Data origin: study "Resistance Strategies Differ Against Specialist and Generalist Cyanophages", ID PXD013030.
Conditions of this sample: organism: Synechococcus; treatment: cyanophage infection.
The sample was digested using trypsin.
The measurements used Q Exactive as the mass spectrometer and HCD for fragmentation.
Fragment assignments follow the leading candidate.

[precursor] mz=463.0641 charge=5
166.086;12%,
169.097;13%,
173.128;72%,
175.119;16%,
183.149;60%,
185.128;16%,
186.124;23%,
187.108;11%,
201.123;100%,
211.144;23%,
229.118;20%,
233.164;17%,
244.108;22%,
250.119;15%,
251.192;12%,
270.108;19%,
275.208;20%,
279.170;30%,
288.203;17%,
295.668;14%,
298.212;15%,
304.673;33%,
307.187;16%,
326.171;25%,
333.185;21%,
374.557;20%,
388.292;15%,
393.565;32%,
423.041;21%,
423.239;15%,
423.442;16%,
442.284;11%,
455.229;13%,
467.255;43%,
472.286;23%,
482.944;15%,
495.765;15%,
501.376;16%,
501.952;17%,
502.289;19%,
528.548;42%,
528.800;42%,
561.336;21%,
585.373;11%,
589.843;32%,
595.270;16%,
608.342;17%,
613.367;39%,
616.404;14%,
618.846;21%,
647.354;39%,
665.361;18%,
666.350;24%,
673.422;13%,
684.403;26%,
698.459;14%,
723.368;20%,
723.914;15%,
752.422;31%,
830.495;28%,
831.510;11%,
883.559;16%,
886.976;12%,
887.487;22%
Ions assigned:
275.21	y2
388.29	y3
501.38	y4
251.19	y4++
616.40	y5
830.50	y7
589.84	y9++
393.57	y9+++
647.35	y10++
752.42	y12++
501.95	y12+++
886.98	y15++
423.04	y18^5
201.12	b2
173.13	a2
270.11	int(PGD)
326.17	int(DPI)
595.27	int(PGDPID)
608.34	int(PIKPGD)
423.24	y18^5 M+1
423.44	y18^5 M+2
502.29	y12+++ M+1
Matches:
1. LSPIKPGDPIDYK[+57.0215]DVDLLKK (0.45)
2. LSPIKPGDPID[+57.0215]YKDVDLLKK (0.10)
3. LSPIKPGD[+57.0215]PIDYKDVDLLKK (0.10)
4. something else (0.35)
Too few site-determining ions to place the modification firmly.